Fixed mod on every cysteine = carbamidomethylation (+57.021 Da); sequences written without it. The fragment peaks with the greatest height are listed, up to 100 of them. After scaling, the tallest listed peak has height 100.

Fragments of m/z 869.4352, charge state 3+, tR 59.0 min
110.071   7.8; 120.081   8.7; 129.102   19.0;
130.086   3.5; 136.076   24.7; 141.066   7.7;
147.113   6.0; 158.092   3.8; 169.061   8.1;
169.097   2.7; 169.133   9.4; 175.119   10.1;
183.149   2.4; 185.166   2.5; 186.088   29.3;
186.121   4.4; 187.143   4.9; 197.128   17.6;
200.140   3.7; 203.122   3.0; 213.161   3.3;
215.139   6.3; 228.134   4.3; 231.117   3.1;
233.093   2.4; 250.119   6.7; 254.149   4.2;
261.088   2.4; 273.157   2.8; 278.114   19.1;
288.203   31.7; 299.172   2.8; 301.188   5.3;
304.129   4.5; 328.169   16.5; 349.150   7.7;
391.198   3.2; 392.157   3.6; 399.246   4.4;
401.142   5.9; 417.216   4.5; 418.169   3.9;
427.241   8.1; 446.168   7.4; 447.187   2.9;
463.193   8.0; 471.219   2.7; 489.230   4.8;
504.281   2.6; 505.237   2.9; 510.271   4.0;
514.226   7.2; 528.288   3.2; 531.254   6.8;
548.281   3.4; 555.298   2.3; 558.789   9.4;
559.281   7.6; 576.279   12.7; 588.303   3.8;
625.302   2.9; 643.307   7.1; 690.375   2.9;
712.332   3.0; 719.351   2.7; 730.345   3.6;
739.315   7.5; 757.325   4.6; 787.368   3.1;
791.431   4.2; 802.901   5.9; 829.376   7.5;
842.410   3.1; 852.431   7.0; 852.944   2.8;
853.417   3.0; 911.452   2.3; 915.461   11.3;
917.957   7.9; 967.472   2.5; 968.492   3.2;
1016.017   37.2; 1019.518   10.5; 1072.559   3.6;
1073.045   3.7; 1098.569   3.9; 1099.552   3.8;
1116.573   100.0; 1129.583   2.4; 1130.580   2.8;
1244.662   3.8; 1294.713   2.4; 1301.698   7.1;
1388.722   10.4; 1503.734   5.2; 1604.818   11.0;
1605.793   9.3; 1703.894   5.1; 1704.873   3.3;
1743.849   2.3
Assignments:
y(1) +R	175.119
y(2) +L	288.203
y(4) +TD	504.281
y(6) +SV	690.375
y(7) +T	791.431
y(9) +PM	1019.518
y(9)^2+	510.271
y(10) +P	1116.573
y(10)^2+	558.789
y(11) +K	1244.662
y(12) +G	1301.698
y(13) +S	1388.722
y(14) +D	1503.734
y(15) +T	1604.818
y(15)^2+	802.901
y(16)^2+ +V	852.431
y(17)^2+ +M	917.957
y(19)^2+ +PV	1016.017
y(20)^2+ +L	1072.559
y(21)^2+ +N	1129.583
b(2) +AN	186.088
b(3) +Y	349.150
b(4) +N	463.193
b(5) +L	576.279
y(10)-H2O	1098.569
y(10)-NH3	1099.552
b(2)-NH3	169.061
b(4)-NH3	446.168
a(2)	158.092
a(5)	548.281
PV-CO internal	169.133
PV internal	197.128
NL-CO internal	200.140
VM-CO internal	203.122
NL internal	228.134
VM internal	231.117
NY-CO internal	250.119
SGK internal	273.157
NY internal	278.114
PVM internal	328.169
YNL internal	391.198
NYN internal	392.157
PVMV internal	427.241
PVMVT internal	528.288
imm Y	136.076
Best candidate: ANYNLPVMVTDSGKPPMTSVTDLR (confident)
Molecular formula: C112H184N30O37S2
Theoretical neutral mass: 2605.2880 Da
Error: -1.6 ppm
Bonds covered: 18 of 23
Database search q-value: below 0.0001
Source protein: Cadherin-13 (CDH13, G1TL92)
Position in protein: 586-609

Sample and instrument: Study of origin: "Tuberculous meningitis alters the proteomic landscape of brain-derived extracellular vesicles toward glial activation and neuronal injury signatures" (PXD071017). The sample derives from Oryctolagus cuniculus. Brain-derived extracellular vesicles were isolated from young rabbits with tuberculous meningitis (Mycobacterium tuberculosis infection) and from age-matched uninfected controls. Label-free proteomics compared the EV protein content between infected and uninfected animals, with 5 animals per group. Sample conditions: material: brain-derived extracellular vesicles. Enzyme used for proteolysis: trypsin. Source instrument: Orbitrap Exploris 240.